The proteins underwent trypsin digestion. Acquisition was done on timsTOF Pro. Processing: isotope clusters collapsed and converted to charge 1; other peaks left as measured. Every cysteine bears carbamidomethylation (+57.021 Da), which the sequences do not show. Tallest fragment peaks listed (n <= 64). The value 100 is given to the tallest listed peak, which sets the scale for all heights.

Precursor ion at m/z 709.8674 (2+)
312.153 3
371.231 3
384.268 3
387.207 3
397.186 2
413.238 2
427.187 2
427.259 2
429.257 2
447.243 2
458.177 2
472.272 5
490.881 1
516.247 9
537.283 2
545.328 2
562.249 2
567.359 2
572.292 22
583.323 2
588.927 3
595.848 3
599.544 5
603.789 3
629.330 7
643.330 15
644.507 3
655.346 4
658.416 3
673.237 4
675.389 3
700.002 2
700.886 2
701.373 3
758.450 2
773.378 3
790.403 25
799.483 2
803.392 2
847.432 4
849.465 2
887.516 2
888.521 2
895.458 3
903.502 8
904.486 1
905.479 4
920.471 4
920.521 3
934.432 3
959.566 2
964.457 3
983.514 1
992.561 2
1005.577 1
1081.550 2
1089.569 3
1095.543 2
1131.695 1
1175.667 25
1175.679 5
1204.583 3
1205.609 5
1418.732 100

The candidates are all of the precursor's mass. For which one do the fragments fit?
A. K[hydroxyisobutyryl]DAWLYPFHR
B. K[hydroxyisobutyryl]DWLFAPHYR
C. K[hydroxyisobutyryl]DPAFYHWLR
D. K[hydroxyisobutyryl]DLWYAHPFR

B: K[hydroxyisobutyryl]DWLFAPHYR.

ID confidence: 90%
Fragment ions:
* 312.153 = b2-H2O
* 516.247 = b3
* 572.292 = y4
* 629.330 = b4
* 643.330 = y5
* 773.378 = y6-NH3
* 790.403 = y6
* 847.432 = b6
* 1081.550 = b8
* 1089.569 = y8
* 1204.583 = y9